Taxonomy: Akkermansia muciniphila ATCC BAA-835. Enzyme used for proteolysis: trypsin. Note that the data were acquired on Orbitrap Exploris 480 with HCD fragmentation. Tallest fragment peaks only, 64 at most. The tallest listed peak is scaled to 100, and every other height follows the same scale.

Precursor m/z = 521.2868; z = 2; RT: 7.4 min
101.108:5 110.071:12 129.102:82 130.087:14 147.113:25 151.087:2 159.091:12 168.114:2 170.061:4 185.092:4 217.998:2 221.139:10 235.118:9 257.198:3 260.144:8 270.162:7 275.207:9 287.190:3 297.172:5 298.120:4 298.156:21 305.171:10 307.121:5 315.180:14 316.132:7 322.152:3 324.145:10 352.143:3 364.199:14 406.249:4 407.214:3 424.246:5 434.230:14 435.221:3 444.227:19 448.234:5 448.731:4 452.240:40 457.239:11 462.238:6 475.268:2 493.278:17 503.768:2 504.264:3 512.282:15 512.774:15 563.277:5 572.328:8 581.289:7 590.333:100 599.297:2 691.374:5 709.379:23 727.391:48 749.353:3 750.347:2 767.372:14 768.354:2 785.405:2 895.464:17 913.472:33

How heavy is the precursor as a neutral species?
1040.559 Da, obtained as 2 × (m/z − 1.00728).

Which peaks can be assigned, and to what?
101.108,a(1)
110.071,immonium H
129.102,y(1)-H2O
130.087,y(1)-NH3
147.113,y(1)
159.091,immonium W
185.092,int PS
235.118,int HP
257.198,y(2)-H2O
260.144,int MK
275.207,y(2)
287.190,a(2)
297.172,b(2)-H2O
298.120,int PSM-H2O
298.156,b(2)-NH3
315.180,b(2)
316.132,int PSM
322.152,int HPS
324.145,int WH
364.199,y(6)^2
406.249,y(3)
424.246,a(3)
434.230,b(3)-H2O
444.227,int PSMK
448.234,b(7)^2
448.731,y(7)-NH3^2
452.240,b(3)
457.239,y(7)^2
475.268,y(4)-H2O
493.278,y(4)
512.282,precursor-H2O^2
512.774,precursor-NH3^2
572.328,y(5)-H2O
590.333,y(5)
709.379,y(6)-H2O
727.391,y(6)
749.353,b(6)-H2O
767.372,b(6)
895.464,b(7)
913.472,y(7)

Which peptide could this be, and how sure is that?
KWHPSMKK
Chance of being right: 0.99

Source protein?
Small ribosomal subunit protein uS2 (rpsB, B2UPX6), residues 22 to 29.

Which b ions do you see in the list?
b2, b3, b6 and b7.

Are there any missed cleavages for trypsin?
2 in total, after K1 and K7.

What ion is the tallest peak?
m/z 590.333 corresponds to y(5), i.e. the last 5 residues (PSMKK), charge 1+.